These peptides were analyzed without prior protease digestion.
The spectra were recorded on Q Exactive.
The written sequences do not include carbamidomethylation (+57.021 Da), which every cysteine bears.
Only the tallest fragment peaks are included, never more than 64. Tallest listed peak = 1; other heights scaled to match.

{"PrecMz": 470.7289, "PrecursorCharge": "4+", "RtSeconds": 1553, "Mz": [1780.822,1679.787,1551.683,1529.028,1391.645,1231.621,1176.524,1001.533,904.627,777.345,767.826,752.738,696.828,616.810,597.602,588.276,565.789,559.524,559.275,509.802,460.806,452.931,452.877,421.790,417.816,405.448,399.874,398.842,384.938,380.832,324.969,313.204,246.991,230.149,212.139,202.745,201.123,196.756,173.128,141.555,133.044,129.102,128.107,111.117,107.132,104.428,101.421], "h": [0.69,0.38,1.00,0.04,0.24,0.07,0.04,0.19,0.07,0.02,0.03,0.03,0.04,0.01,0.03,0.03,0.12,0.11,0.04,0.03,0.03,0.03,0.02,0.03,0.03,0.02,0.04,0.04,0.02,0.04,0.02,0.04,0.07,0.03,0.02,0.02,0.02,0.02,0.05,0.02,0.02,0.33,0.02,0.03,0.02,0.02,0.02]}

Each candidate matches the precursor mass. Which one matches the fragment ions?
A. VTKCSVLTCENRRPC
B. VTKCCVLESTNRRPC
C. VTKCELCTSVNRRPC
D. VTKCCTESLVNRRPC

Choice D (VTKCCTESLVNRRPC).

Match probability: 99%
Peak annotations:
y8	1001.533
y9²⁺ +E	565.789
y10 +T	1231.621
y11 +C	1391.645
y12 +C	1551.683
y13 +K	1679.787
y14 +T	1780.822
b2 +VT	201.123
y12-NH3²⁺	767.826
a2	173.128
internal TK-H2O	212.139
internal TK	230.149
Imm-C(cam)	133.044